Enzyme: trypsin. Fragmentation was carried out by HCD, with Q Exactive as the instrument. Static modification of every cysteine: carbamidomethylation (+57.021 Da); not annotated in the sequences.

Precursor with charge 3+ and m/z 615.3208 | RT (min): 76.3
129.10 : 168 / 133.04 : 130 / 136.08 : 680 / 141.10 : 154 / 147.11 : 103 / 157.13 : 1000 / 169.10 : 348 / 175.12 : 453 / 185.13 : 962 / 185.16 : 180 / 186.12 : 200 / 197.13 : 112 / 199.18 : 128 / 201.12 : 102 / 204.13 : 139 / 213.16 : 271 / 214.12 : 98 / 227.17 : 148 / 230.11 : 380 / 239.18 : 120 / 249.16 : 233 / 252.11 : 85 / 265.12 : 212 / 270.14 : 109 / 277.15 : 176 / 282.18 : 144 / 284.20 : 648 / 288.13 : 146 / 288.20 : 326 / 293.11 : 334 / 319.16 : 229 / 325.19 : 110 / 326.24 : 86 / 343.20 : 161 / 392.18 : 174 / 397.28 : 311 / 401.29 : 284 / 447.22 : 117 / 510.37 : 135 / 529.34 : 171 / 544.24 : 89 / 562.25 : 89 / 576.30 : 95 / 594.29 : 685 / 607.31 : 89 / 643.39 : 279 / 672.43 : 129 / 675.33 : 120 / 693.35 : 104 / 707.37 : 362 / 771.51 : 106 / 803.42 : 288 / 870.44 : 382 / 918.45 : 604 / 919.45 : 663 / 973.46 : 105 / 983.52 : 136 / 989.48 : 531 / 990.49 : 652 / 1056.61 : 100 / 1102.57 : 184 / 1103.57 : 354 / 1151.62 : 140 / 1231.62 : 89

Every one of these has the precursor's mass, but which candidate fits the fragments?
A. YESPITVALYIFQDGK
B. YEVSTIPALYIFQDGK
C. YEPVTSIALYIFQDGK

B, which is YEVSTIPALYIFQDGK.

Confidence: 99%
Explained peaks: 129.10: y1-H2O, 136.08: imm Y, 147.11: y1, 186.12: y2-H2O, 204.13: y2, 265.12: a2, 282.18: internal-IPA, 293.11: b2, 319.16: y3, 392.18: b3, 447.22: y4, 562.25: b5-H2O, 594.29: y5, 675.33: b6-H2O, 693.35: b6, 707.37: y6, 870.44: y7, 983.52: y8, 1151.62: y10
Probable second peptide in the scan: ALVLLTQLADCNQLLR, charge 3, m/z 614.35; its peaks: 175.12: y1, 185.13: b2, 284.20: b3, 288.20: y2, 397.28: b4, 401.29: y3, 529.34: y4, 643.39: y5, 803.42: y6, 918.45: y7, 989.48: y8, 1102.57: y9